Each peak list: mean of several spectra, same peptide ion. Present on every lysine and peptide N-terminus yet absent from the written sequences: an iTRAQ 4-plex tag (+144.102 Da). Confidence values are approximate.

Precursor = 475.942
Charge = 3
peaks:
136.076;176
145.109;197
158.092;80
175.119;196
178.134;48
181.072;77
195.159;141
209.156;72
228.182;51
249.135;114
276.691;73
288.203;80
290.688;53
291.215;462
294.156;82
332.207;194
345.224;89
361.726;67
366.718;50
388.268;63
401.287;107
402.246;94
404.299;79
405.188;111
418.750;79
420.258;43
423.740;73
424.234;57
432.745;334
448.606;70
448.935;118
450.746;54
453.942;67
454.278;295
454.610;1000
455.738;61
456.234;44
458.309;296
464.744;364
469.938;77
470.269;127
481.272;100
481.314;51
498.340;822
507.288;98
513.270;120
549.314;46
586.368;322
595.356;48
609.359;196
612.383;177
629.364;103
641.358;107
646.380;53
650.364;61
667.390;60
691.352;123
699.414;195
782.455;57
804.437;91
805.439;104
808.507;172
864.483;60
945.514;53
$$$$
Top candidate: KYM[Oxidation]SNPLLR
ID confidence: 0.99
PTMs: oxidation on M3
Explained intensity: 46%
Cleavages seen: 8 of 8
Stretches of unproven order: none
Fragment assignments: 454.610: prec-64^3+; 498.340: y4; 464.744: b5^2+; 145.109: tag ion; 175.119: y1; 699.414: y6; 612.383: y5; 136.076: Y immonium; 470.269: prec-17^3+; 513.270: b6^2+; 401.287: y3; 288.203: y2; 158.092: y1-17; 469.938: prec-18^3+; 209.156: b1^2+; 455.738: b5-18^2+; 864.483: b5-64; 782.455: y7-64; 945.514: y8-64; 290.688: b2^2+; 481.314: y4-17; 595.356: y5-17; 456.234: b5-17^2+

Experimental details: Species sampled: Plasmodium falciparum. Fragmentation technique: HCD.